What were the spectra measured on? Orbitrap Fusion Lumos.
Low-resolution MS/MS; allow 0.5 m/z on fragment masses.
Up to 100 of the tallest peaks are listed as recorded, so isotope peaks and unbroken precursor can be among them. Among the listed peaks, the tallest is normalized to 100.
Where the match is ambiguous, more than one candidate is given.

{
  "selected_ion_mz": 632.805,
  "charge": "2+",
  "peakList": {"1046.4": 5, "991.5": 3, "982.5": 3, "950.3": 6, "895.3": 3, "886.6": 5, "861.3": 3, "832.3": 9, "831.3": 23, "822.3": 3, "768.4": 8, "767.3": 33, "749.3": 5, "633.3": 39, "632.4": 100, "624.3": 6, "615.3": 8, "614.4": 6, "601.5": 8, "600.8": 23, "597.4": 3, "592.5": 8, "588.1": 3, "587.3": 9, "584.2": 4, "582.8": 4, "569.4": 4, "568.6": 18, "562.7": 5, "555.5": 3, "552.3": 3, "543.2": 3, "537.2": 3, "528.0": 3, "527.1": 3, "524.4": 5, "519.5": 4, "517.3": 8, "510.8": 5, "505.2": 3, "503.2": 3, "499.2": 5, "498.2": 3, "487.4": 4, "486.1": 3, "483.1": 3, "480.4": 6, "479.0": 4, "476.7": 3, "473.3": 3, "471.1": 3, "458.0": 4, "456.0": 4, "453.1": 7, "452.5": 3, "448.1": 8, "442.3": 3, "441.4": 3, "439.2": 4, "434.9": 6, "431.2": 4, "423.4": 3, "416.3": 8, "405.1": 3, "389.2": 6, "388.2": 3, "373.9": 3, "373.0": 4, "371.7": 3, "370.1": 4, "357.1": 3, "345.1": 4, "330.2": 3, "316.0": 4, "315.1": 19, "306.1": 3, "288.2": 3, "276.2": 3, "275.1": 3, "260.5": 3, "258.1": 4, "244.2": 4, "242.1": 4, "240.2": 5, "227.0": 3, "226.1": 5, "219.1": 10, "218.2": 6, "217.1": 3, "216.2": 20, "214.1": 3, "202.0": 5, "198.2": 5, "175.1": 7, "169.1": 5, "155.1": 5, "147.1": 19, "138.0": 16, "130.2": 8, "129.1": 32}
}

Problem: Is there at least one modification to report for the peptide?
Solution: Yes. On the peptide: oxidation on M2 and oxidation on M6.

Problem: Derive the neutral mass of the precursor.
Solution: 1263.595 Da, from (m/z − 1.00728) × 2.

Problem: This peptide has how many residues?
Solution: Residues: 13.

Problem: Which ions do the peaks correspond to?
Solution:
ion	m/z
y1+	147.1
y2+	218.2
y3+	315.1
y5+	473.3
y7+	587.3
y9+	831.3
y11+	1046.4
b2+	219.1
b3+	306.1
b10+	950.3
y1-H2O+	129.1
b3-H2O+	288.2
b9-H2O+	861.3
a5+	503.2
b4-H2O+ or y9++	416.3
y9+ 13C	832.3

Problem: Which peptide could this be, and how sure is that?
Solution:
1) AM[Oxidation]SKPM[Oxidation]GGSAPAK, confident, 99%

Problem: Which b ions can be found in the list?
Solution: b2, b3 and b10.